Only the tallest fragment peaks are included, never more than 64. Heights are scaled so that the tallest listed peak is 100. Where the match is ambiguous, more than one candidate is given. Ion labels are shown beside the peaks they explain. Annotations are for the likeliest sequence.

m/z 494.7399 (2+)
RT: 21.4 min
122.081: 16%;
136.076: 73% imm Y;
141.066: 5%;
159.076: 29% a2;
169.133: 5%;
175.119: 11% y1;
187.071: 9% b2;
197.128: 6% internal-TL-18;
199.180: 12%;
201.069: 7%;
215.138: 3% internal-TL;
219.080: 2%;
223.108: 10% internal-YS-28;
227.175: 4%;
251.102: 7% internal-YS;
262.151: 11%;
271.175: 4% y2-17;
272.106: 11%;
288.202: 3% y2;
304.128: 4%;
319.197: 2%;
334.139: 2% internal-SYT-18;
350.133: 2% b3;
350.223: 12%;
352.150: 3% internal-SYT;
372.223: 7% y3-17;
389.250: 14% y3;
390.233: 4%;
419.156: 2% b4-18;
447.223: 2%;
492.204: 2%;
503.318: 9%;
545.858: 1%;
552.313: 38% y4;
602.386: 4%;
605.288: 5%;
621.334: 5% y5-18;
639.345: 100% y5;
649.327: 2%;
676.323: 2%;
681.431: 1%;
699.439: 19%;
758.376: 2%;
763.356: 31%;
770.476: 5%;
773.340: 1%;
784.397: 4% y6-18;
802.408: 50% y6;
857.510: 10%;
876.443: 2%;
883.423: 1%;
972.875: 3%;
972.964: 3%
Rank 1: DAYSYTLR (0.99)
Modifications: none
Chemical formula: C44H65N11O15
Monoisotopic mass: 987.4662 Da
Mass error: -0.9 ppm
Bonds covered: 6 of 7
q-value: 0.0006
Organism: Spironucleus salmonicida
Precursor neutral mass: 987.465 Da
Order not fixed by the main ion series: D1-A2
Another precursor seems to contribute: MSAPVIATAK, 2+, precursor 494.78. Ions: b2 219.080, y3 319.197, y4 390.233, y5 503.318, y6 602.386, y7 699.439, y8 770.476, y9 857.510

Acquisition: The sample was sourced from Spironucleus salmonicida. Native anti-HA co-immunoprecipitation from wild-type and HA-CHC transgenic S. salmonicida trophozoites without cross-linking; SDS-PAGE, Instant blue staining, in-gel trypsin digestion; label-free LC-MS/MS on Orbitrap Fusion Lumos; Scaffold spectral-count filtering. Sample details: extract: native anti-HA co-immunoprecipitation eluate. Protease: trypsin. Acquired on Orbitrap Fusion Lumos.